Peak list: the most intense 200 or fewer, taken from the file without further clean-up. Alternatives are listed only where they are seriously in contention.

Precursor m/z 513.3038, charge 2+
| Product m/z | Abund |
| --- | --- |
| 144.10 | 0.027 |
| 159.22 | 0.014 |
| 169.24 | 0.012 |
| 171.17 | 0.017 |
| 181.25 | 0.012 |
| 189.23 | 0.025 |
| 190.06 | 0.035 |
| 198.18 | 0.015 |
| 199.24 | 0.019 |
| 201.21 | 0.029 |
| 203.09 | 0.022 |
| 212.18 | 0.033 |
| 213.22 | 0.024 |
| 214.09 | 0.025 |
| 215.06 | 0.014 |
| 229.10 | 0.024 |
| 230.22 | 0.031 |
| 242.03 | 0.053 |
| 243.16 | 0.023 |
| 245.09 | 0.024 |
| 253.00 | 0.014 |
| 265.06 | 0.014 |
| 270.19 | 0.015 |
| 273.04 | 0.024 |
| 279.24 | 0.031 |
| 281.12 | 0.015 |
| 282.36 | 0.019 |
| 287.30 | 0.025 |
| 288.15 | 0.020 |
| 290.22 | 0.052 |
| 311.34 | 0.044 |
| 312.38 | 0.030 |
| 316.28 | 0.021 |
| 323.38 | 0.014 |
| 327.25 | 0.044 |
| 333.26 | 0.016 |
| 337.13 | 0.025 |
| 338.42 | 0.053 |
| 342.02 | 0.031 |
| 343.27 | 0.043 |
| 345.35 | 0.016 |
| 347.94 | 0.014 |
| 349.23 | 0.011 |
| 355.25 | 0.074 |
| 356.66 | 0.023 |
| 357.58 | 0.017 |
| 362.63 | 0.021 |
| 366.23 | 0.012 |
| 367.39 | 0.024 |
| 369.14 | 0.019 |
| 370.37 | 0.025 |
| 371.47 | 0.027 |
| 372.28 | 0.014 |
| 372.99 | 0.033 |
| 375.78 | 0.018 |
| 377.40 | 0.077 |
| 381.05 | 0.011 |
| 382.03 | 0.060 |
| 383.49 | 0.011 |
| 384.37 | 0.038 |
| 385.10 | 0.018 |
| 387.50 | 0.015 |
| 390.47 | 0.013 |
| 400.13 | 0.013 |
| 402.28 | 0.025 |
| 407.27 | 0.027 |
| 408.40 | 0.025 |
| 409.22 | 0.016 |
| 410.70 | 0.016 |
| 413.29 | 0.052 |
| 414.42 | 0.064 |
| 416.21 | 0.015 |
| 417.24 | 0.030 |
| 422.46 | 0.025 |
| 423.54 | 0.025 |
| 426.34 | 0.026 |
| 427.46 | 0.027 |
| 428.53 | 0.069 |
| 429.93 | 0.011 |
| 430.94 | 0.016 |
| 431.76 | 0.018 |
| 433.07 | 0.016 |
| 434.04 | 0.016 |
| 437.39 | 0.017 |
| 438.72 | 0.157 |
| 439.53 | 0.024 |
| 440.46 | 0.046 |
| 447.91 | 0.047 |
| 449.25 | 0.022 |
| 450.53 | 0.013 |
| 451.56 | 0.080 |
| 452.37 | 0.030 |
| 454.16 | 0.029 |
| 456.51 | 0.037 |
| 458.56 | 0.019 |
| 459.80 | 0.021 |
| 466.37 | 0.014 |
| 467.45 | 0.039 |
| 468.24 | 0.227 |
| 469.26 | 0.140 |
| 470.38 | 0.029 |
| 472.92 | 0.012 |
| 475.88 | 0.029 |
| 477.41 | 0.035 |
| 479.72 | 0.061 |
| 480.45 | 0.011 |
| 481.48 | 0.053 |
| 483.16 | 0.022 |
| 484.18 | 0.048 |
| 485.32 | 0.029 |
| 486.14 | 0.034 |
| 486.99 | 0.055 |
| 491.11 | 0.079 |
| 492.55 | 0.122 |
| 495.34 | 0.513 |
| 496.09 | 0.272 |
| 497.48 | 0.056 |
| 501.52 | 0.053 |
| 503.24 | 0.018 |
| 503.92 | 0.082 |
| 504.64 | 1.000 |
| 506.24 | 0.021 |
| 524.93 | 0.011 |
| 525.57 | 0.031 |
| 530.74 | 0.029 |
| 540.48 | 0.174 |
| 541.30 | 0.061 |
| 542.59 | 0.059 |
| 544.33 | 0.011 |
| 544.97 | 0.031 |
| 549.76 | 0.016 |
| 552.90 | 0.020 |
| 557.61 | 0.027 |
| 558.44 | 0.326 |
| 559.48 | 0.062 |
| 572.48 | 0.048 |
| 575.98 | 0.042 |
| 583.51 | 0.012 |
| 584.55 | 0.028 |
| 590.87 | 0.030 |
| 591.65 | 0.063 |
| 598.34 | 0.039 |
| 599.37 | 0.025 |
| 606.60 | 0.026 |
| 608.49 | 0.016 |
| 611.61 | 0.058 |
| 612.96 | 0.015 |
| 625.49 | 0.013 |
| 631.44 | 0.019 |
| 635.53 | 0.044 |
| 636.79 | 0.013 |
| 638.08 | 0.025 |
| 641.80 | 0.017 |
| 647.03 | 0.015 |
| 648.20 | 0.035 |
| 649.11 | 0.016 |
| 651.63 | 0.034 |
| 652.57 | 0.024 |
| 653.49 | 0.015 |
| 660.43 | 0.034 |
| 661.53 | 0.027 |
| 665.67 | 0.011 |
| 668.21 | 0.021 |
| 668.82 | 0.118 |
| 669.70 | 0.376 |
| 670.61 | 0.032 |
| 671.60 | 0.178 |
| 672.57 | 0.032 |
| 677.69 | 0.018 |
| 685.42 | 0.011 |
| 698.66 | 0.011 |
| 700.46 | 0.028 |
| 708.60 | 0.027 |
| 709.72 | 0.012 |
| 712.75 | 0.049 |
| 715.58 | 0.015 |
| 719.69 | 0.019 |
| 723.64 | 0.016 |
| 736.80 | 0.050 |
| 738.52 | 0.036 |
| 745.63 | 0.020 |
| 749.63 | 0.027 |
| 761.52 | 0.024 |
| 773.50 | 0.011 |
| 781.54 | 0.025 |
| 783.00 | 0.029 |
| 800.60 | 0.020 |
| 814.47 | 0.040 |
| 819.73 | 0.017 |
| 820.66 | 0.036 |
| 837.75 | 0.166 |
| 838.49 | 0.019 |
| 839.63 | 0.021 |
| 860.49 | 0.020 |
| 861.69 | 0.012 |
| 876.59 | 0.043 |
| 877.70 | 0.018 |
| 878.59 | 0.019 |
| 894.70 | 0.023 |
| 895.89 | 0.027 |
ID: QILLGPNTGL
Probability: 0.98
Calculated mass: 1024.5917 Da | Intensity explained: 26% | Backbone bonds with an ion: 6 of 9 | Peptide ends: one end was not made by the enzyme | Order not shown by the fragments: Q1-L3, P6-N7
Peak labels:
189.23 y2
290.22 y3
558.44 y6
671.60 y7
468.24 b4
525.57 b5
837.75 b8
894.70 b9
540.48 y6-H2O
338.42 b3-NH3
504.64 prec-H2O 2+
559.48 y6 M+1
672.57 y7 M+1

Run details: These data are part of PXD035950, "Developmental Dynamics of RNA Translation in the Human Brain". Organism of origin: Homo sapiens. Sample conditions: material: neurons. The enzyme used for digestion was trypsin. Peptides were fragmented with CID and the spectra were recorded on LTQ Orbitrap Velos. Expect fragment mass errors of up to 0.5 m/z.